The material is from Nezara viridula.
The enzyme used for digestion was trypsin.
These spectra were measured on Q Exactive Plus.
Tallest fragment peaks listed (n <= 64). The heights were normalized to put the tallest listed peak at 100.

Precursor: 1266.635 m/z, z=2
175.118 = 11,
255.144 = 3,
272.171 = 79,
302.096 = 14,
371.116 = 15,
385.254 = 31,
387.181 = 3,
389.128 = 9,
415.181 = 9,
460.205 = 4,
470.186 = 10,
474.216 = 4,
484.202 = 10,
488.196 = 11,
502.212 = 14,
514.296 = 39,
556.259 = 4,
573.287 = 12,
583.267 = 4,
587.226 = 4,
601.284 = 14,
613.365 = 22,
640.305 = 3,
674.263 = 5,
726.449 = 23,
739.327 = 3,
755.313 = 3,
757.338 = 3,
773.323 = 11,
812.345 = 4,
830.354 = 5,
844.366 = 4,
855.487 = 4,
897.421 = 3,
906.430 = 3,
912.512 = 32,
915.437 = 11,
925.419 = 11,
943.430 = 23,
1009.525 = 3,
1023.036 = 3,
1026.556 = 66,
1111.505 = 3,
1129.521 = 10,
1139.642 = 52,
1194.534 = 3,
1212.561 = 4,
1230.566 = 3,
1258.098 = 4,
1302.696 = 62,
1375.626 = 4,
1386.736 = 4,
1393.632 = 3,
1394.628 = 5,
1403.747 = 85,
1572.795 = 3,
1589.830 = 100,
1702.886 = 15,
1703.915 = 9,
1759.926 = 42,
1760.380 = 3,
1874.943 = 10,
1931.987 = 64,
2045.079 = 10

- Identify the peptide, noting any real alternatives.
  VSN[+0.9840]GEIGDGLWTYINGELVEIPR
Confidence: 0.95

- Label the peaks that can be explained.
  175.12 [y1] | 255.14 [y2-NH3] | 272.17 [y2] | 302.10 [N[+0.9840]GE internal] | 385.25 [y3] | 389.13 [SN[+0.9840]GE internal] | 415.18 [N[+0.9840]GEI internal] | 460.21 [a5] | 470.19 [b5-H2O] | 488.20 [b5] | 514.30 [y4] | 573.29 [a6] | 583.27 [b6-H2O] | 601.28 [b6] | 613.37 [y5] | 640.31 [b7-H2O] | 726.45 [y6] | 755.31 [b8-H2O] | 773.32 [b8] | 812.35 [b9-H2O] | 830.35 [b9] | 855.49 [y7] | 912.51 [y8] | 915.44 [a10] | 925.42 [b10-H2O] | 943.43 [b10] | 1009.53 [y9-NH3] | 1023.04 [y18^2] | 1026.56 [y9] | 1111.51 [b11-H2O] | 1129.52 [b11] | 1139.64 [y10] | 1212.56 [b12-H2O] | 1230.57 [b12] | 1258.10 [p-NH3^2] | 1302.70 [y11] | 1375.63 [b13-H2O] | 1386.74 [y12-NH3] | 1393.63 [b13] | 1394.63 [b13 iso1] | 1403.75 [y12] | 1572.80 [y13-NH3] | 1589.83 [y13] | 1702.89 [y14] | 1759.93 [y15] | 1874.94 [y16] | 1931.99 [y17] | 2045.08 [y18]

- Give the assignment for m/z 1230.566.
  That's b12 at m/z 1230.566, in other words the first 12 residues (VSNGEIGDGLWT), charge 1+.

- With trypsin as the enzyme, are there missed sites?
  None present.